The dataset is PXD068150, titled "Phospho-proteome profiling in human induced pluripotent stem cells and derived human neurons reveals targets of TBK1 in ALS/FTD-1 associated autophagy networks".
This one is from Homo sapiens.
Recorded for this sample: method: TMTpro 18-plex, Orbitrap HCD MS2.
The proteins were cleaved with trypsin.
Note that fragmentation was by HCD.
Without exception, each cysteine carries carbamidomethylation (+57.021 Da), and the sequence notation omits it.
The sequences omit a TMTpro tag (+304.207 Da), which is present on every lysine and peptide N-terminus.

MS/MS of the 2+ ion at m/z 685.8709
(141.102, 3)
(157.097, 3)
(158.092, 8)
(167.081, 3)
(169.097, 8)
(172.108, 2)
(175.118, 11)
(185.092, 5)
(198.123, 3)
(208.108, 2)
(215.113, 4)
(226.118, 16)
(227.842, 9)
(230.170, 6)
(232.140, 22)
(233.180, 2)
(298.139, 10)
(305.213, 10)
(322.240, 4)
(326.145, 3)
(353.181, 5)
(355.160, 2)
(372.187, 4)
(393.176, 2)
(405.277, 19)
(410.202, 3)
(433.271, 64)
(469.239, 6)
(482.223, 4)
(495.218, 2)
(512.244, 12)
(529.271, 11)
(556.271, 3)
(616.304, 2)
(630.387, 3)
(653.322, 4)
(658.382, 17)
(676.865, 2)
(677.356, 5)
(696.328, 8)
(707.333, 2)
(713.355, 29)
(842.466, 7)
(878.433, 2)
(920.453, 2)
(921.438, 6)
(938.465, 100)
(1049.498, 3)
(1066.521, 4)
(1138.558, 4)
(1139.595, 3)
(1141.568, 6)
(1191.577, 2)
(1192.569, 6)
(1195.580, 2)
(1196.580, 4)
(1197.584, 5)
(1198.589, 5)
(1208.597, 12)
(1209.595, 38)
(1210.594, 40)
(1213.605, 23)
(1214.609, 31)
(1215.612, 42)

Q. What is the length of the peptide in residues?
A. It contains 10 residues.

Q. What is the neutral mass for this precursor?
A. Neutral mass = 2 × (m/z − 1.00728) = 1369.727 Da.

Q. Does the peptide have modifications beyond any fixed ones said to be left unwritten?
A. No, there is none to report.

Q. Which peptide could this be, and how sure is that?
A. QPQPSPAEGR
Chance of being right: 0.99

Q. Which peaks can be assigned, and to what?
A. {"internal-PA-CO": 141.102, "internal-PS-CO": 157.097, "y(1)-NH3": 158.092, "internal-PS-H2O": 167.081, "internal-PA": 169.097, "y(1)": 175.118, "internal-PS": 185.092, "internal-PQ-CO": 198.123, "y(2)-NH3": 215.113, "internal-PQ": 226.118, "y(2)": 232.140, "internal-PAE": 298.139, "cleaved tag": 305.213, "internal-PSPA": 353.181, "internal-PAEG": 355.160, "a(1)": 405.277, "internal-PQPS": 410.202, "b(1)": 433.271, "internal-PSPAE": 482.223, "y(5)-NH3": 512.244, "y(5)": 529.271, "y(6)": 616.304, "a(3)": 630.387, "b(3)": 658.382, "parent-H2O(2+)": 676.865, "parent-NH3(2+)": 677.356, "y(7)-NH3": 696.328, "y(7)": 713.355, "b(5)": 842.466, "y(9)-H2O": 920.453, "y(9)-NH3": 921.438, "y(9)": 938.465, "b(8)": 1139.595}

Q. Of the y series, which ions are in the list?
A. y1, y2, y5, y6, y7 and y9.

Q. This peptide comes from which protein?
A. Methionine--tRNA ligase, cytoplasmic (MARS1, P56192), residues 205 to 214.

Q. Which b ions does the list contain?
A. b1, b3, b5 and b8.

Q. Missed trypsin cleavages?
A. Missed sites: 0.